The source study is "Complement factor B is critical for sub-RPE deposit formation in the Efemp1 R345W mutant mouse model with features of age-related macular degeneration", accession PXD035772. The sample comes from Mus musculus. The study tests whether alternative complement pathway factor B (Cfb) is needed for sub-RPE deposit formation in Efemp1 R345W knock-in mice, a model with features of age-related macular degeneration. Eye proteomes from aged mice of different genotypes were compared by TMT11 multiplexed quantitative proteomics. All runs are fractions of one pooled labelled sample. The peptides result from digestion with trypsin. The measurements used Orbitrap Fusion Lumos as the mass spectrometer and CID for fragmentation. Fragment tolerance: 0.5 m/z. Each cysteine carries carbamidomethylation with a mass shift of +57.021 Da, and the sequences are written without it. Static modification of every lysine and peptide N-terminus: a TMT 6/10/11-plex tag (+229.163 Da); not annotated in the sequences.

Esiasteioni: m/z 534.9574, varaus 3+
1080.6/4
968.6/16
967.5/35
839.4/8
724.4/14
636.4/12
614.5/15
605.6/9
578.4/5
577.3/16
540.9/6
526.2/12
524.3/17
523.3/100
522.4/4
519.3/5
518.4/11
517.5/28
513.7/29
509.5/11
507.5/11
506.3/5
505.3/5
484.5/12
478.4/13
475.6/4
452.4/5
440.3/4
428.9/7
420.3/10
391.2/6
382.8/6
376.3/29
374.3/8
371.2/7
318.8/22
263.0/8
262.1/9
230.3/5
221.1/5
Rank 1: FAEFDQIM[Oxidation]K 0.99
Modifications: oxidation on M8
Molecular formula: C68[13C]8H117N13[15N]2O20S
Precursor mass error: -1.6 ppm
Intensity explained: 69%
Cleavages seen: 6 of 8
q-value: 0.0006
Taxon: Mus musculus
Observed mass: 1601.850 Da
Order not shown by the fragments: F1-E3
What each peak is:
y1: 376.3
y2: 523.3
y2²⁺: 262.1
y3: 636.4
y3²⁺: 318.8
y4²⁺: 382.8
y5²⁺: 440.3
y6²⁺: 513.7
b3: 577.3
b4: 724.4
b5: 839.4
b6: 967.5
b6²⁺: 484.5
b7: 1080.6
b7²⁺: 540.9
b8²⁺: 614.5
b5²⁺ or a2: 420.3
b8-H2O²⁺ or y8-NH3²⁺: 605.6
y2+i: 524.3
b6+i: 968.6